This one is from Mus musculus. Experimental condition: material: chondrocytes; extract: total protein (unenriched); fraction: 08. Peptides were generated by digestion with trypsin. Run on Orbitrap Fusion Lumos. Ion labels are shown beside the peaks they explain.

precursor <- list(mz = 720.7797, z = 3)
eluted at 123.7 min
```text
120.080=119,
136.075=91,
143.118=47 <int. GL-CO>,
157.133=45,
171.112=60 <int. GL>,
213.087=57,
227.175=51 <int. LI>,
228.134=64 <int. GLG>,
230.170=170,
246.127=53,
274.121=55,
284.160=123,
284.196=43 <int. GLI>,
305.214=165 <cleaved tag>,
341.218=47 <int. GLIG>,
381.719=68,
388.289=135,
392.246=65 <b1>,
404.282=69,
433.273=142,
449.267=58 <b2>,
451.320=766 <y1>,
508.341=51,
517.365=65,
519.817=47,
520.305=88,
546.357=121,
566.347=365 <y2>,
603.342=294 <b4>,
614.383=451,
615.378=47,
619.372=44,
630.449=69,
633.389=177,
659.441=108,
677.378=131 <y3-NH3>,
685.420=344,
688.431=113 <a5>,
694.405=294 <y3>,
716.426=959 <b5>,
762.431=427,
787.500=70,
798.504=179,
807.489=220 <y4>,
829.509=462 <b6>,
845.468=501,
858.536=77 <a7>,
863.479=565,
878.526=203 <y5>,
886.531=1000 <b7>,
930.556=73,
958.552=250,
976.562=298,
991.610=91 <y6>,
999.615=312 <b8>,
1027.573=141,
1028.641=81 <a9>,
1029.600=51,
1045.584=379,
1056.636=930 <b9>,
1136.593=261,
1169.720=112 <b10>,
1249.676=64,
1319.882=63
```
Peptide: (+304.21)-SGPGLIGLGIIALQDK(+304.21)
Match probability: 99%
PTMs: a TMTpro tag on the N-terminus and a TMTpro tag on K16; Elemental formula: C86[13C]14H172N20[15N]4O27; Calculated mass: 2159.3175 Da; Share of listed intensity explained: 54%; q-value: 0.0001; Precursor neutral mass: 2159.317 Da
Further peaks fit a co-eluting peptide: (+304.21)-QSLETIC(+57.02)LLLAYK(+304.21) (3+, m/z 720.76): 520.305 [b2] | 614.383 [y2] | 633.389 [b3] | 685.420 [y3] | 762.431 [b4] | 798.504 [y4] | 863.479 [b5] | 976.562 [b6] | 1136.593 [b7] | 1249.676 [b8]